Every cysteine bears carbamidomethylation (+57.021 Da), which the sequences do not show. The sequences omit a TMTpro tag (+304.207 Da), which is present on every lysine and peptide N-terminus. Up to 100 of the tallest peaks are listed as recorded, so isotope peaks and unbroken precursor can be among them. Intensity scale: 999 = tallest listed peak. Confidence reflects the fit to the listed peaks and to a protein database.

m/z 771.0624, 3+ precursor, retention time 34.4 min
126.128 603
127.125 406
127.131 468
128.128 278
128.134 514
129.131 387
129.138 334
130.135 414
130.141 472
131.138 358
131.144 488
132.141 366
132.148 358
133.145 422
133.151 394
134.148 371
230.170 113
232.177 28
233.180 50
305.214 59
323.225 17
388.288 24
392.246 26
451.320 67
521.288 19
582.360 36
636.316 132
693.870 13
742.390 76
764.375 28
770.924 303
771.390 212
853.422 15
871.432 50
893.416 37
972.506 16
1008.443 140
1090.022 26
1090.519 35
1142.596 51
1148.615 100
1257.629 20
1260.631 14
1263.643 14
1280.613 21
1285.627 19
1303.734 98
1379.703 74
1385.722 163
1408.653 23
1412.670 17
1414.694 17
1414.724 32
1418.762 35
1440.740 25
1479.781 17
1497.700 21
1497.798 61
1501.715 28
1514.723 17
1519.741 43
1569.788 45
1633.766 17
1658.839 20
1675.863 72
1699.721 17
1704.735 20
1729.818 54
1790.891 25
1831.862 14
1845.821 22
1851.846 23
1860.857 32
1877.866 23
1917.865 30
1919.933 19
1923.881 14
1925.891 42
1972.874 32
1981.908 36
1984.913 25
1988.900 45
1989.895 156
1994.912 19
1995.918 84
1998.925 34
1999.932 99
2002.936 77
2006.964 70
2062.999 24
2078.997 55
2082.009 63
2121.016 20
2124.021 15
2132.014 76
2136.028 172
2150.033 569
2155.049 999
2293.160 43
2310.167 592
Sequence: SEDQEDKECMK 99%
PTMs: only the fixed ones
Mass error: +0.0 ppm
Matched intensity: 60%
Species: Rattus norvegicus
Measured neutral mass: 2310.165 Da
Peak identities: 126.128 tag reporter | 127.125 tag reporter | 127.131 tag reporter | 128.128 tag reporter | 128.134 tag reporter | 129.131 tag reporter | 129.138 tag reporter | 130.135 tag reporter | 130.141 tag reporter | 131.138 tag reporter | 131.144 tag reporter | 132.141 tag reporter | 132.148 tag reporter | 133.145 tag reporter | 133.151 tag reporter | 134.148 tag reporter | 305.214 cleaved tag | 392.246 b1 | 451.320 y1 | 521.288 b2 | 582.360 y2 | 636.316 b3 | 742.390 y3 | 764.375 b4 | 853.422 y4-H2O | 871.432 y4 | 893.416 b5 | 1008.443 b6 | 1303.734 y5 | 1418.762 y6 | 1440.740 b7 | 1569.788 b8 | 1658.839 y8-NH3 | 1675.863 y8 | 1729.818 b9 | 1790.891 y9 | 1860.857 b10 | 1919.933 y10

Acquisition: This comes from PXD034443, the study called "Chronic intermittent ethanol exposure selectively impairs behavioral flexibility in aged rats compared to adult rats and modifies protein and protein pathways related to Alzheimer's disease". Origin (species): Rattus norvegicus. Sample conditions: material: hippocampus; time: young adult (8 weeks old at start); tmt mix: ethanol gavage and water gavage rats; fraction: 16. Digestion of the proteins employed trypsin. Source instrument: Q Exactive HF.